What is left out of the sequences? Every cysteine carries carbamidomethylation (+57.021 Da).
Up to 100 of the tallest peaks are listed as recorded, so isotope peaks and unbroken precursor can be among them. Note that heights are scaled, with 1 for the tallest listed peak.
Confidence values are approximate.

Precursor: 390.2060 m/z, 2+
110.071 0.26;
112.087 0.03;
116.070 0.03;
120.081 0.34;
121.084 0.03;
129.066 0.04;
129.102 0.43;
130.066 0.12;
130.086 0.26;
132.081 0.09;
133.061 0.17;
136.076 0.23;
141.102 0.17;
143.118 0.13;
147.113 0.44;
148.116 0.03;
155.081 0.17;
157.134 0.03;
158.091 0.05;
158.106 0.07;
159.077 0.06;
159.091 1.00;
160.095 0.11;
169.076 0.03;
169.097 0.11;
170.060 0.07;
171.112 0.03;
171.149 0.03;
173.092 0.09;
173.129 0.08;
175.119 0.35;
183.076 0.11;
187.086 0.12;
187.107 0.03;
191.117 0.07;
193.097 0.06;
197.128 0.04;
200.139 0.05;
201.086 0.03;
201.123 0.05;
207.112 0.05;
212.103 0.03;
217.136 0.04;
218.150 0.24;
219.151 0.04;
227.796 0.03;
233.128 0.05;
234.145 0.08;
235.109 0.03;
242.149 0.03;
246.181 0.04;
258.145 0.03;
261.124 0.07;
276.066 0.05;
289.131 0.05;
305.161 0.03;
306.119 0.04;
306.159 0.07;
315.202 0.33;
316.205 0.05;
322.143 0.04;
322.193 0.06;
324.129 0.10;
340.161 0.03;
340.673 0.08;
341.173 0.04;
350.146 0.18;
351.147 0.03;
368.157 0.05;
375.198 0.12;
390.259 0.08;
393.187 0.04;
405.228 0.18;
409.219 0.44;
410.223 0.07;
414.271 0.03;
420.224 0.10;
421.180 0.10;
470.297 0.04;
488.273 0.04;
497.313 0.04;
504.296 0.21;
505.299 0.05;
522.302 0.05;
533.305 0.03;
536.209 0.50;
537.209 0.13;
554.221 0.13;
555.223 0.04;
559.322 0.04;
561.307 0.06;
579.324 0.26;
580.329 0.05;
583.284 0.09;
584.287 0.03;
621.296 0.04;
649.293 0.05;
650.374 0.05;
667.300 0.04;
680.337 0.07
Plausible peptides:
#1 EAGLSFR, very strong
Formula: C34H54N10O11
Calculated monoisotopic mass: 778.3974 Da
Error: +0.1 ppm
Share of listed intensity explained: 21%
Bond coverage: 4 of 6
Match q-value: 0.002
Protein: MAGUK p55 subfamily member 7 (Mpp7, Q8BVD5)
Location: 251-257
Measured neutral mass: 778.397 Da
Peak labels: 112.087 is imm R-NH3, 120.081 is imm F, 121.084 is imm F isotope, 158.091 is y_1-NH3, 173.092 is a_2, 175.119 is y_1, 183.076 is b_2-H2O, 201.086 is b_2, 242.149 is int. AGL, 258.145 is int. GLS, 305.161 is y_2-NH3, 409.219 is y_3, 410.223 is y_3 isotope, 504.296 is y_4-H2O, 505.299 is y_4-H2O isotope, 522.302 is y_4, 579.324 is y_5, 580.329 is y_5 isotope
Looks chimeric with: ETHADLWPAK, 3+, precursor 389.86. Ions: 147.113 is y_1, 218.150 is y_2, 315.202 is y_3, 368.157 is b_3, 554.221 is b_5, 667.300 is b_6

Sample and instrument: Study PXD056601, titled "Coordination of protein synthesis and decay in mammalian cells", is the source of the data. The specimen is from Mus musculus. Proteins were subjected to digestion with trypsin. Acquired on Orbitrap Exploris 480 with HCD.